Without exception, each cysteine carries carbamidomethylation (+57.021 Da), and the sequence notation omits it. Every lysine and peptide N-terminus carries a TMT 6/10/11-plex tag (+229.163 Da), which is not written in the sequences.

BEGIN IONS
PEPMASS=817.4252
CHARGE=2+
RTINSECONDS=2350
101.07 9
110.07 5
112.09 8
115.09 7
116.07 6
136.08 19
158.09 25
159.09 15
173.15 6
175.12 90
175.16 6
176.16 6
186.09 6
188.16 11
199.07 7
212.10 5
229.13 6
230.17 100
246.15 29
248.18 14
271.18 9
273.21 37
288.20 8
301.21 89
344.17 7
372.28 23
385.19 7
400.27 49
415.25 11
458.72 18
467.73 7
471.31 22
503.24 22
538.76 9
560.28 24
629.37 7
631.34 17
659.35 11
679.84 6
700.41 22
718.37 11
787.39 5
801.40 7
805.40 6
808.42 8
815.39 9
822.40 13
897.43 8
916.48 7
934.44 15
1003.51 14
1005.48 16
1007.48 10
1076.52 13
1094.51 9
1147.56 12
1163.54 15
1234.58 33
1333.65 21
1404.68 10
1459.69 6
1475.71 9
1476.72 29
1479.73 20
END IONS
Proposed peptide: AVACSSEAAAAQLR
Confidence: 99%
Modified residues: only the fixed ones
Calculated mass: 1632.8456 Da
Precursor mass error: -6.0 ppm
Share of listed intensity explained: 63%
Bonds covered: 12 of 13
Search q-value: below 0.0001
Protein: F-BAR domain only protein 1 (Fcho1, Q8K285)
Residues: 364-377
Species: Mus musculus
Order taken from the database: A11-Q12
Peak labels: 101.07: imm. Q; 112.09: imm. R-NH3; 158.09: y1-NH3; 175.12: y1; 230.17: cleaved tag; 271.18: y2-NH3; 273.21: a1; 288.20: y2; 301.21: b1; 372.28: a2; 400.27: b2; 471.31: b3; 629.37: y6; 631.34: b4; 700.41: y7; 718.37: b5; 787.39: b6-H2O; 805.40: b6; 808.42: precursor-H2O 2+; 916.48: y9; 934.44: b7; 1003.51: y10; 1005.48: b8; 1076.52: b9; 1147.56: b10; 1163.54: y11; 1234.58: y12; 1333.65: y13

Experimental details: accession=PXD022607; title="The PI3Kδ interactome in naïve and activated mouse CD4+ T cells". The sample was prepared from Mus musculus. Streptavidin pull-down of p110δ-AviTag or control from lysates; in-gel trypsin digestion; TMT10plex labelling; high-pH reversed-phase fractionation; nLC-MS/MS on Q Exactive Plus with HCD. Experimental condition: material: CD4+ T cell blasts; extract: streptavidin affinity purification; mixed: p110δ-AviTag vs control pull-down, unstimulated vs TCR-stimulated. The proteins had been digested by trypsin. The measurements used Q Exactive Plus as the mass spectrometer and HCD for fragmentation.